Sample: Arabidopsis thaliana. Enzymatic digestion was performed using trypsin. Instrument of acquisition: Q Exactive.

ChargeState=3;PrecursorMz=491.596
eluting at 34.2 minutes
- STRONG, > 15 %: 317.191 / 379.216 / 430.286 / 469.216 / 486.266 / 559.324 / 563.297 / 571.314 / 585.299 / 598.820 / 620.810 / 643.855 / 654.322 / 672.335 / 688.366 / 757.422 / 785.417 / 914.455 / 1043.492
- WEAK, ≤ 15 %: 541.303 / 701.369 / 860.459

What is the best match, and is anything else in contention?
ADVRETIEELAAR [very high]

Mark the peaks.
- y3, 317.191
- y4, 430.286
- y5, 559.324
- y6, 688.366
- y11^2, 643.855
- y12^2, 701.369
- b6, 672.335
- b7, 785.417
- b8, 914.455
- b9, 1043.492
- y5-H2O, 541.303
- b6-H2O, 654.322
- a7, 757.422
- internal-VRET, 486.266

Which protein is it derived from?
Phosphoglycerate mutase-like protein 1 (At5g64460, Q9FGF0), residues 173 to 185.